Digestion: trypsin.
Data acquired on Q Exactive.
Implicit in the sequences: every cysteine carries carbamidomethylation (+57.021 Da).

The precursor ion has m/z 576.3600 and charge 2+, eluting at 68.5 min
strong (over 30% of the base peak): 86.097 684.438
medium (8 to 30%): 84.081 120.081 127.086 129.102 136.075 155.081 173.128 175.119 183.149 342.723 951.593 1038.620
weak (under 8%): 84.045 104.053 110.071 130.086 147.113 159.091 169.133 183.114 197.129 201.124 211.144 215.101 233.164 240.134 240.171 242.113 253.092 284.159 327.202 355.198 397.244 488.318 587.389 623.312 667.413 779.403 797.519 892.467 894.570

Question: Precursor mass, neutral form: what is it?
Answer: 1150.705 Da. Working: subtract the proton mass 1.00728 from the m/z, then multiply by 2.

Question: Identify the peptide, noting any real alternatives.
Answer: LSGPIPVSLIR
ID confidence: very strong, 99%
Other candidates: none

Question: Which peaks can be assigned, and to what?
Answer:
* 684.438 = y6+
* 86.097 = immonium L/I
* 183.149 = internal PI-CO
* 155.081 = internal GP
* 175.119 = y1+
* 127.086 = internal GP-CO
* 951.593 = y9+
* 1038.620 = y10+
* 342.723 = y6++
* 173.128 = a2+
* 169.133 = internal PV-CO
* 242.113 = internal SGP
* 327.202 = a4+
* 488.318 = y4+
* 201.124 = b2+
* 894.570 = y8+
* 197.129 = internal PV
* 587.389 = y5+
* 797.519 = y7+
* 211.144 = internal PI
* 240.134 = b3-H2O+
* 397.244 = internal IPVS
* 284.159 = internal PVS
* 667.413 = y6-NH3+
* 355.198 = b4+
* 183.114 = b2-H2O+